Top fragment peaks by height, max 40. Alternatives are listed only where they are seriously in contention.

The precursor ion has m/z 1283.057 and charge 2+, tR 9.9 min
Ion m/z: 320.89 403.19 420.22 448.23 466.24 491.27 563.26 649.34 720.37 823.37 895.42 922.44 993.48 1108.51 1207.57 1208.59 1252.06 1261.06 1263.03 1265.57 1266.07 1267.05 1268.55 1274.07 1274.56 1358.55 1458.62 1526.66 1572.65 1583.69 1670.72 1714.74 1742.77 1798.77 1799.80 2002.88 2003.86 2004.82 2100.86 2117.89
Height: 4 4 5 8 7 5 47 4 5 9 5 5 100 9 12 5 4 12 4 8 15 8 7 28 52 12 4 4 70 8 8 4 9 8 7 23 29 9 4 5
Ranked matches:
* AGYRDGFGASGSCEVDAVCATQSGTR, firm
Mods: none; Theoretical neutral mass: 2564.1020 Da; Cleavages seen: 14 of 25; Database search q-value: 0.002; Order taken from the database: A1-R4, G6-F7, G8-A9, S12-E14, T21-Q22, S23-R26
Ion assignments: y10 at 993.48; b16 at 1572.65; p-NH3(2+) at 1274.56; b5 at 563.26; p-H2O(2+) at 1274.07; y21 at 2002.88; y12 at 1207.57; b14 at 1358.55; b18 at 1742.77; y8 at 823.37; y11 at 1108.51; b4 at 448.23; y17 at 1670.72; y19 at 1798.77; y16 at 1583.69; y7 at 720.37; y22 at 2117.89; b9 at 895.42; y4 at 420.22; y9 at 922.44; y6 at 649.34; y4-NH3 at 403.19; y15 at 1526.66; y22-NH3 at 2100.86

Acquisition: The digestion used trypsin. Precursors were fragmented using HCD; instrument: Q Exactive.